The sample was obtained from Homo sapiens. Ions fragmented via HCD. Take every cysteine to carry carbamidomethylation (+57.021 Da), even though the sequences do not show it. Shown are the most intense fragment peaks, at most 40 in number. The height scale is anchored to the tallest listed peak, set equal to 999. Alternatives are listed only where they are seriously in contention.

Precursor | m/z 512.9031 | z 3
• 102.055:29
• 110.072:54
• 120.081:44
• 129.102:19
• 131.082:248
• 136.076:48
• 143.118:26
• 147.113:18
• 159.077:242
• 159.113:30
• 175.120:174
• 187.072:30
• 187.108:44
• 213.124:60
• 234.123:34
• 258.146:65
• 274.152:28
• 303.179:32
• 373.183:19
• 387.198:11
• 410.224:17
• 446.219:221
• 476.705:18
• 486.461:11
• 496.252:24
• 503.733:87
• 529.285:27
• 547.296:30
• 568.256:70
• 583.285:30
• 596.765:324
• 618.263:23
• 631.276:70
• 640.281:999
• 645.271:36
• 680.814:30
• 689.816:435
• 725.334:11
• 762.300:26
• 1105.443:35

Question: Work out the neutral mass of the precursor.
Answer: Computed: 1535.687 Da. Method: (m/z − 1.00728) × 3.

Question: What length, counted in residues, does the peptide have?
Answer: It contains 14 residues.

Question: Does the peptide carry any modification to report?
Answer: No.

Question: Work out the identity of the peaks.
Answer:
m/z 175.120: y1
m/z 547.296: y4
m/z 274.152: y4 2+
m/z 446.219: y7 2+
m/z 503.733: y8 2+
m/z 568.256: y9 2+
m/z 596.765: y10 2+
m/z 640.281: y11 2+
m/z 689.816: y12 2+
m/z 725.334: y13 2+
m/z 159.077: b2
m/z 258.146: b3
m/z 373.183: y3-H2O
m/z 529.285: y4-H2O
m/z 631.276: y11-H2O 2+
m/z 680.814: y12-H2O 2+
m/z 131.082: a2
m/z 159.113: internal-VS-CO
m/z 187.072: internal-GE
m/z 187.108: internal-VS
m/z 102.055: immonium E

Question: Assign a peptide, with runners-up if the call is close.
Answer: SAVSGEDTQDRTDR
Confidence in the match: 0.99